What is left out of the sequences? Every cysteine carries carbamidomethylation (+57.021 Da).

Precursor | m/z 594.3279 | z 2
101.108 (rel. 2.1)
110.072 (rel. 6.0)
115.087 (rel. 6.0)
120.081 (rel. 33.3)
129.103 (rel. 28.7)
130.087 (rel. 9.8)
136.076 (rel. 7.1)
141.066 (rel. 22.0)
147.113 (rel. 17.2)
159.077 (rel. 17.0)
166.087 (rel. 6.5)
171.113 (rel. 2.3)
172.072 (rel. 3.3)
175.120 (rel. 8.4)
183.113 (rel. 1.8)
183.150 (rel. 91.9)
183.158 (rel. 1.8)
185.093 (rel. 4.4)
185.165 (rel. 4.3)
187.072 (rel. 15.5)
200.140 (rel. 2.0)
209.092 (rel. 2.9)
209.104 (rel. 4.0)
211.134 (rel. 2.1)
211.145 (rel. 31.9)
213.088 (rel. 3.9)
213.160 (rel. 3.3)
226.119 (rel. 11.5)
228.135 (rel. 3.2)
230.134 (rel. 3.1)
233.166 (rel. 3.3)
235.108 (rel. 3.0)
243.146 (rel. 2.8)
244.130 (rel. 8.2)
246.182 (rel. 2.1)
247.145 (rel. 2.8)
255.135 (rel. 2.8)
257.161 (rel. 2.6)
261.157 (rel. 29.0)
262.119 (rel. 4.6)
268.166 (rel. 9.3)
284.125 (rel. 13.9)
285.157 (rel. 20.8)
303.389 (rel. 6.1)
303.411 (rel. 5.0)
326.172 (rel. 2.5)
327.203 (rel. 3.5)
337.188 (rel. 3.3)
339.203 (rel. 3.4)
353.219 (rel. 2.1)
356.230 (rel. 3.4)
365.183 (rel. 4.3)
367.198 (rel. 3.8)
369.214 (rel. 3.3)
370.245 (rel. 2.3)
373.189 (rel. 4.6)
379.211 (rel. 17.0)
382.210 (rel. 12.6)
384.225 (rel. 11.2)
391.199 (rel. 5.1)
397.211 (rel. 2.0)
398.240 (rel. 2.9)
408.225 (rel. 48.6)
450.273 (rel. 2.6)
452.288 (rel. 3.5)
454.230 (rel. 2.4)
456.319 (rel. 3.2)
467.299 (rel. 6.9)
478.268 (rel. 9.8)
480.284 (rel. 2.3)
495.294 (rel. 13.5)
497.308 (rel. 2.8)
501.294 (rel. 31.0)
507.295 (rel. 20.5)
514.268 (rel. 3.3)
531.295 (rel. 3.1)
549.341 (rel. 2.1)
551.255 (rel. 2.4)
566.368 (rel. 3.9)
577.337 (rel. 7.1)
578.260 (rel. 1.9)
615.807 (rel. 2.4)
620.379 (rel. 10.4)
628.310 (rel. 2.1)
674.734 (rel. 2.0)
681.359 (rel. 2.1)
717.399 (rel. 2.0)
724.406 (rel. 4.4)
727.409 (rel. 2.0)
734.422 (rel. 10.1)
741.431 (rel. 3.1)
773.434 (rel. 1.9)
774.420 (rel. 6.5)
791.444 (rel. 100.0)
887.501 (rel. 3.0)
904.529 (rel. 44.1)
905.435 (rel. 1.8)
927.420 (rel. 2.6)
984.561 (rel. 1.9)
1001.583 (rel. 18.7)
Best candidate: ADPLGNLVFNK - confident, 99%
Calculated monoisotopic mass: 1186.6346 Da | Error: +5.6 ppm | Cleavages seen: 9 of 10 | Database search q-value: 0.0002 | Neutral mass: 1186.641 Da
Identified fragments: y1 at 147.113; y2 at 261.157; y3 at 408.225; y4 at 507.295; y5 at 620.379; y6 at 734.422; y7 at 791.444; y8 at 904.529; y9 at 1001.583; y9++ at 501.294; b2 at 187.072; b3 at 284.125; b4 at 397.211; b5 at 454.230; b7 at 681.359; y1-H2O at 129.103; y1-NH3 at 130.087; y2-H2O at 243.146; y2-NH3 at 244.130; y3-NH3 at 391.199; y6-NH3 at 717.399; y7-NH3 at 774.420; y8-NH3 at 887.501; y9-NH3 at 984.561; a2 at 159.077; a4 at 369.214; internal LG at 171.113; internal GN at 172.072; internal PL-CO at 183.150; internal DP-CO at 185.093; internal LV-CO at 185.165; internal NL-CO at 200.140; internal PL at 211.145; internal DP at 213.088; internal LV at 213.160; internal NL at 228.135; internal VF at 247.145; internal FN at 262.119; internal PLG at 268.166; internal LGN at 285.157; internal DPL at 326.172; internal NLV at 327.203; internal PLGN at 382.210; internal GNLV at 384.225; internal LGNL at 398.240; internal PLGNL at 495.294; immonium K at 101.108; immonium F at 120.081

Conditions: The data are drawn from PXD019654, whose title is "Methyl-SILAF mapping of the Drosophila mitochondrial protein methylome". The sample was taken from Drosophila melanogaster. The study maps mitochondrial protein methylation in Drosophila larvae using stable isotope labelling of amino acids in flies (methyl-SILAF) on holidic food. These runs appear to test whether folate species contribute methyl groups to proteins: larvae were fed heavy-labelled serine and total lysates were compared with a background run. Proteins were cut into peptides with trypsin. The data were collected using HCD fragmentation.